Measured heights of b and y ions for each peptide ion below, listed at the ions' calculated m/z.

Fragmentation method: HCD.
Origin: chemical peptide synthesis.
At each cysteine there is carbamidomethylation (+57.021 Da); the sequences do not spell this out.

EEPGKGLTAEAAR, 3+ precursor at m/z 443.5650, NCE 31
(175.119 21%) = y1+
(246.156 11%) = y2+
(259.092 16%) = b2+
(259.140 5%) = y5++
(309.664 3%) = y6++
(317.193 56%) = y3+
(446.236 70%) = y4+
(458.764 26%) = y9++
(487.275 27%) = y10++
(517.273 63%) = y5+
(535.801 100%) = y11++
(600.323 5%) = y12++
(618.321 49%) = y6+
(731.405 14%) = y7+
(788.426 70%) = y8+
(916.521 5%) = y9+
(973.543 16%) = y10+

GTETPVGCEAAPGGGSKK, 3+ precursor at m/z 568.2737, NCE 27
(159.076 9%) = b2+
(288.119 3%) = b3+
(315.682 16%) = y7++
(351.201 2%) = y8++
(389.167 8%) = b4+
(533.304 2%) = y6+
(559.767 9%) = y12++
(609.301 4%) = y13++
(630.357 22%) = y7+
(657.827 100%) = y14++
(701.394 4%) = y8+
(708.351 37%) = y15++
(772.431 3%) = y9+
(772.872 24%) = y16++
(901.474 1%) = y10+
(1002.420 1%) = b10+
(1118.526 3%) = y12+

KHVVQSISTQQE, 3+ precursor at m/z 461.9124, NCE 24
(148.060 100%) = y1+
(266.161 6%) = b2+
(276.119 38%) = y2+
(296.682 6%) = b5++
(340.198 7%) = b6++
(365.230 17%) = b3+
(396.740 24%) = b7++
(440.256 38%) = b8++
(464.298 13%) = b4+
(490.780 38%) = b9++
(554.809 72%) = b10++
(592.357 14%) = b5+
(618.838 39%) = b11++
(679.389 17%) = b6+
(792.473 27%) = b7+
(879.505 14%) = b8+
(980.552 11%) = b9+
(1108.611 4%) = b10+

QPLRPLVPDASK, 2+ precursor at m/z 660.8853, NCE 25
(147.113 28%) = y1+
(234.145 34%) = y2+
(305.182 62%) = y3+
(495.304 5%) = b4+
(517.262 100%) = y5+
(587.833 11%) = b11++
(596.856 13%) = y11++
(804.509 86%) = b7+
(826.467 13%) = y8+
(1016.589 60%) = b9+
(1087.626 19%) = b10+
(1174.658 17%) = b11+

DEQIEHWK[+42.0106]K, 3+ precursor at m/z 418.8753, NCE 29
(147.113 81%) = y1+
(245.077 49%) = b2+
(317.218 81%) = y2+
(320.682 77%) = y4++
(373.135 7%) = b3+
(385.203 49%) = y5++
(441.745 73%) = y6++
(503.298 100%) = y3+
(505.775 9%) = y7++
(640.357 61%) = y4+
(769.399 46%) = y5+
(882.483 7%) = y6+

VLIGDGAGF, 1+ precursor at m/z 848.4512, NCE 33
(166.086 9%) = y1+
(213.160 100%) = b2+
(223.108 35%) = y2+
(294.145 9%) = y3+
(326.244 9%) = b3+
(351.166 15%) = y4+
(383.265 11%) = b4+
(466.193 7%) = y5+
(498.292 9%) = b5+
(523.215 30%) = y6+
(555.314 6%) = b6+
(626.351 9%) = b7+
(636.299 38%) = y7+
(683.372 4%) = b8+
(749.383 4%) = y8+

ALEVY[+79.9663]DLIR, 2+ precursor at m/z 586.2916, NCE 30
(175.119 44%) = y1+
(185.128 81%) = b2+
(288.203 30%) = y2+
(314.171 27%) = b3+
(401.287 21%) = y3+
(429.710 17%) = y6++
(494.231 3%) = y7++
(516.314 25%) = y4+
(550.773 4%) = y8++
(759.344 100%) = y5+
(858.412 100%) = y6+
(987.455 36%) = y7+